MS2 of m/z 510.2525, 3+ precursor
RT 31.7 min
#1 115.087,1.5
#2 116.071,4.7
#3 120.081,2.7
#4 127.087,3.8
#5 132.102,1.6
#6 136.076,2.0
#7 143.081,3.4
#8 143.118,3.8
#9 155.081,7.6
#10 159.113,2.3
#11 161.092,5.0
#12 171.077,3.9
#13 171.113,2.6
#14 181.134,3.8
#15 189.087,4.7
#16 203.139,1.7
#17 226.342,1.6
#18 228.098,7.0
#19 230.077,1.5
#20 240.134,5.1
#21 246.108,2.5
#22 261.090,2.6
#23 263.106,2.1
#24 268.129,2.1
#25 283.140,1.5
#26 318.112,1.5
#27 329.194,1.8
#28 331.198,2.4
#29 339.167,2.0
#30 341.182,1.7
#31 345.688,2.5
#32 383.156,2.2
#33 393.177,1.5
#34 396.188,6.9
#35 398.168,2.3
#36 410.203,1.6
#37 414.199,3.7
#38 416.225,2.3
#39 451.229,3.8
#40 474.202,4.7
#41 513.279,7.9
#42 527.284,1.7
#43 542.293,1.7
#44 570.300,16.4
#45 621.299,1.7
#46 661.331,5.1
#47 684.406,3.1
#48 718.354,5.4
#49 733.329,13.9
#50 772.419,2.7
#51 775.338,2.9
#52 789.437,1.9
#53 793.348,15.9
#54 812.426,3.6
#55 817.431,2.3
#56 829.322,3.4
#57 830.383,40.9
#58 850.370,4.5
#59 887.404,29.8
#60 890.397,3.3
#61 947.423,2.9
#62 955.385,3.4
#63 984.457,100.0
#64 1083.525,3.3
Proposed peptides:
1. STGISVPGPM[Dioxidation]GPSGPR, 90%
Molecular formula: C63H105N19O23S | Calculated monoisotopic mass: 1527.7351 Da | Error: +0.3 ppm | Intensity explained: 67% | From protein: Collagen type I alpha 1 chain (COL1A1, A0A8C6G482) | Location: 171-186 | Measured neutral mass: 1527.736 Da
Fragment assignments: 984.457 y10, 830.383 y8, 887.404 y9, 570.300 y6, 733.329 y7, 513.279 y5, 155.081 internal PG, 228.098 b3-H2O, 161.092 a2, 189.087 b2, 171.077 b2-H2O, 143.118 internal GI-CO, 127.087 internal PG-CO, 1083.525 y11, 171.113 internal GI, 261.090 internal PM[Dioxidation], 246.108 b3, 416.225 y4, 339.167 internal PSGP, 329.194 y3, 527.284 b6-H2O, 341.182 b4-H2O, 318.112 internal GPM[Dioxidation]

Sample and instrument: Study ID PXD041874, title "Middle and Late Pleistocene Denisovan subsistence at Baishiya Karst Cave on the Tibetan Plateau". Sample conditions: material: bone; setting: modern reference specimen. Digestion was done with trypsin. The instrument was Orbitrap Exploris 480.